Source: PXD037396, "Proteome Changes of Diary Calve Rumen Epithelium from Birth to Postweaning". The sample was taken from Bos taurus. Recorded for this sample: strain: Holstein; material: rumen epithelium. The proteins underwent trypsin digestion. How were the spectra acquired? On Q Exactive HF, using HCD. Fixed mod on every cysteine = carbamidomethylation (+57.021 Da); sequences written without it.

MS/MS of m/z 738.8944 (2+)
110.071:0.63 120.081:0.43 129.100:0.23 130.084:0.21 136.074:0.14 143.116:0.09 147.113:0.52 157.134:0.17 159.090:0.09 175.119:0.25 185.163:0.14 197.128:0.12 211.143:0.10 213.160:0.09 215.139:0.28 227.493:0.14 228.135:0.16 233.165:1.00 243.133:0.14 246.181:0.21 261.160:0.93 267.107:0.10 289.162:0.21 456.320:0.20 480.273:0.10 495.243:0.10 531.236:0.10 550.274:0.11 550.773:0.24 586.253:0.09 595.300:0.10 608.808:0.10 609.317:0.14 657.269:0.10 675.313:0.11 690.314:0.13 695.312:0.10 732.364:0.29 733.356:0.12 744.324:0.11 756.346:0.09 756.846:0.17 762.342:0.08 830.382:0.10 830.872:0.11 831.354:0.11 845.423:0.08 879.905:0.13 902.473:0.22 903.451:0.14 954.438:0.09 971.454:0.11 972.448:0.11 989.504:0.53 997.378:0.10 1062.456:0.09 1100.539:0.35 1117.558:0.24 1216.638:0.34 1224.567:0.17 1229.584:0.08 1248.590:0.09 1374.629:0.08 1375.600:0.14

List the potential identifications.
FLVQSGIHDSFVK (0.99)

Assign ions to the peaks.
147.113 is y1; 246.181 is y2; 480.273 is y4; 595.300 is y5; 732.364 is y6; 902.473 is y8; 989.504 is y9; 1117.558 is y10; 1216.638 is y11; 608.808 is y11^2; 261.160 is b2; 130.084 is y1-NH3; 1100.539 is y10-NH3; 550.274 is y10-H2O^2; 550.773 is y10-NH3^2; 233.165 is a2; 185.163 is internal LV-CO; 213.160 is internal LV; 228.135 is internal VQ; 110.071 is H immonium; 120.081 is F immonium

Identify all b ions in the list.
b2.

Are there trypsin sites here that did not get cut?
No site was missed.

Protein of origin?
Succinate-semialdehyde dehydrogenase (ALDH5A1, A0AAA9TXM1), residues 337 to 349.

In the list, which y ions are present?
y1, y2, y4, y5, y6, y8, y9, y10 and y11.